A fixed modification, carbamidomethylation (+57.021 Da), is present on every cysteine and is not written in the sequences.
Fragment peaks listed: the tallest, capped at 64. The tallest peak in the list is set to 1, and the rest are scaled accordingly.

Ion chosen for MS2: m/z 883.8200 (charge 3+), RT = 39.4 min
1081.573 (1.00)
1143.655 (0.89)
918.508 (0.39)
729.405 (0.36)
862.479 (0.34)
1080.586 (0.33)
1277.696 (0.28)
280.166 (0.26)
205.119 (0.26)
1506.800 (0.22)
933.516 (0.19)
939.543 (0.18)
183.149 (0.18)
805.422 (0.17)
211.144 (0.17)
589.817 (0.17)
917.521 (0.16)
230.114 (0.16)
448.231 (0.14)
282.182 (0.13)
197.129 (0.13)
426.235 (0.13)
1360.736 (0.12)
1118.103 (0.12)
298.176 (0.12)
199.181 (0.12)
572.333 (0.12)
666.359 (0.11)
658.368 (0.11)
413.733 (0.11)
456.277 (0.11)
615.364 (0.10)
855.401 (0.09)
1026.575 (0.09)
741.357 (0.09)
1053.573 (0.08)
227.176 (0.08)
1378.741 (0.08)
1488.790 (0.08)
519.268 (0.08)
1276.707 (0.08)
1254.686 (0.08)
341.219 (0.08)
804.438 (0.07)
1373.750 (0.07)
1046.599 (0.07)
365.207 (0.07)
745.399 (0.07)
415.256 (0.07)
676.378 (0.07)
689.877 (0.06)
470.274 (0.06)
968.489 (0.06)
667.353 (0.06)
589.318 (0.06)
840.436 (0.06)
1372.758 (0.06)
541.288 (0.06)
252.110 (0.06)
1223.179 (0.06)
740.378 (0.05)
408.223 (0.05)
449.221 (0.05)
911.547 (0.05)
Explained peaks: y2 +SV at 205.119, y4 +PI at 415.256, y6 +HN at 666.359, y8 +PV at 862.479, y9 +A at 933.516, y10 +L at 1046.599, y11 +P at 1143.655, y11++ at 572.333, y13 +TQ at 1372.758, b2 +LL at 227.176, b3 +N at 341.219, b6 +PTH at 676.378, b7 +Q[Deamidated] at 805.422, b8 +I at 918.508, b9 +Y at 1081.573, b9++ at 541.288, b10++ +P at 589.817, b11 +V at 1277.696, b12 +T at 1378.741, b12++ at 689.877, b13 +Q at 1506.800, b20++ at 1118.103, b22++ +PI at 1223.179, y12-NH3 at 1254.686, b6-H2O at 658.368, b12-H2O at 1360.736, b13-H2O at 1488.790, a2 at 199.181, a9 at 1053.573, internal PL-CO at 183.149, internal PV at 197.129, internal PL at 211.144, internal TQ at 230.114, internal HN at 252.110, internal PVT-H2O at 280.166, internal PLA at 282.182, internal PVT at 298.176, internal LNPT at 426.235, internal PVHN at 448.231, internal PLAPVH at 615.364, internal PTHQ[Deamidated]IY at 741.357, y13 M+1 at 1373.750
Proposed peptide: LLNPTHQ[Deamidated]IYPVTQPLAPVHNPISV (0.99)
Error: +2.1 ppm; Cleavages seen: 16 of 23

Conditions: Sample from Homo sapiens. Experimental condition: material: breast milk. These are HCD spectra.